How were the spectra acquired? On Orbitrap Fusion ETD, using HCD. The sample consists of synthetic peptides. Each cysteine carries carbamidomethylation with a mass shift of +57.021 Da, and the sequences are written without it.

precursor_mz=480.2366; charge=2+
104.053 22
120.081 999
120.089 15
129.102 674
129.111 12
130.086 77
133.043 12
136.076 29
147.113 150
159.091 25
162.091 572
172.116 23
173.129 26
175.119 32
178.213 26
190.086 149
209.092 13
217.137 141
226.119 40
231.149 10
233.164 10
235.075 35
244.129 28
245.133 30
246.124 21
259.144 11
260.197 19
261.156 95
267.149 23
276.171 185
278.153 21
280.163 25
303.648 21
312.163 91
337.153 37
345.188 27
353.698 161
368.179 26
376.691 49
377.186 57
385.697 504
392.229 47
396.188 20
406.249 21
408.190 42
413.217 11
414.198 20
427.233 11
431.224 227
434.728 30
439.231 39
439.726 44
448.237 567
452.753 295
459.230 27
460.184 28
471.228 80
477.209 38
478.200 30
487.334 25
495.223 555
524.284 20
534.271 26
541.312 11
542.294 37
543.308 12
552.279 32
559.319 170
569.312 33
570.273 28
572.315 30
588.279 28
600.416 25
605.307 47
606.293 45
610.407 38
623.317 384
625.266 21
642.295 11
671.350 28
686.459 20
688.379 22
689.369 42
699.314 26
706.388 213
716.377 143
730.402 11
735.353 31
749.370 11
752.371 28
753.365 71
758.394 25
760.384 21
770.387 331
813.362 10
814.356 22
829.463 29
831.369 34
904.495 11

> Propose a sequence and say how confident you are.
  [Acetyl]-FFKSM[Oxidation]NK, probability 85%
  something else, probability 15%

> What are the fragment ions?
147.113 (y1), 261.156 (y2), 408.190 (y3), 495.223 (y4), 623.317 (y5), 312.163 (y5++), 770.387 (y6), 385.697 (y6++), 190.086 (b1), 337.153 (b2), 552.279 (b4), 699.314 (b5), 813.362 (b6), 129.102 (y1-H2O), 130.086 (y1-NH3), 244.129 (y2-NH3), 431.224 (y4-CH4SO), 477.209 (y4-H2O), 478.200 (y4-NH3), 559.319 (y5-CH4SO), 605.307 (y5-H2O), 606.293 (y5-NH3), 280.163 (y5-CH4SO++), 303.648 (y5-NH3++), 706.388 (y6-CH4SO), 752.371 (y6-H2O), 753.365 (y6-NH3), 353.698 (y6-CH4SO++), 376.691 (y6-H2O++), 377.186 (y6-NH3++), 534.271 (b4-H2O), 162.091 (a1), 524.284 (a4), 448.237 (parent-CH4SO++), 471.228 (parent-H2O++), 235.075 (int SM[Oxidation]), 276.171 (int FK), 104.053 (immonium M), 120.081 (immonium F)

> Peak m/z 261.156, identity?
m/z 261.156 is assigned as y2, that is, the last 2 residues (NK), charge 1+.

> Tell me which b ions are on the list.
b1, b2, b4, b5 and b6.

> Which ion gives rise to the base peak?
The ion immonium F gives the peak at m/z 120.081; it corresponds to the immonium ion of phenylalanine.

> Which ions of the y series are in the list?
y1, y2, y3, y4, y5 and y6.